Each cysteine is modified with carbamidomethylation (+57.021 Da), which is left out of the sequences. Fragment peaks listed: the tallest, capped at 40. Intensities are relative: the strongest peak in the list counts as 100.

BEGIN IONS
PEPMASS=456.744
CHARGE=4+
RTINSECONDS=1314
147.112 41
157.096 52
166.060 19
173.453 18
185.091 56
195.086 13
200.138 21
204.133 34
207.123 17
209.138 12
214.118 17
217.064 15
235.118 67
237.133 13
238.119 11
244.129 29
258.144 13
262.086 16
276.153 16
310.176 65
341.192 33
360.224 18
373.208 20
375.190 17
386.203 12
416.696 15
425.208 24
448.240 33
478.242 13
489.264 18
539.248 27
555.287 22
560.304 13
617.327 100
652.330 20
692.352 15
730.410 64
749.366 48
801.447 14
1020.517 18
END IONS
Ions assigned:
147.11 → y1
204.13 → y2
244.13 → b2
341.19 → y3
375.19 → y7^2
386.20 → internal-NIGT
478.24 → b4
555.29 → y5
692.35 → y6
749.37 → y7
1020.52 → y10
Best hit: SK(fo)PHVNIGTIGHVDHGK
Confidence: low
Lower-ranked matches: (fo)-SKPHVNIGTIGHVDHGK [very low]; S(fo)KPHVNIGTIGHVDHGK [very low]
Protein match: Elongation factor Tu (tuf, Q8R603)
Location: 9-25
Organism: Fusobacterium nucleatum

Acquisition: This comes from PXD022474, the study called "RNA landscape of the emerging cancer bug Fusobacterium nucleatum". Sampled organism(s): Fusobacterium nucleatum subsp. nucleatum ATCC 23726. Sample conditions: strain: ATCC 23726. Protease used: trypsin. The measurements used Orbitrap Fusion as the mass spectrometer and HCD for fragmentation.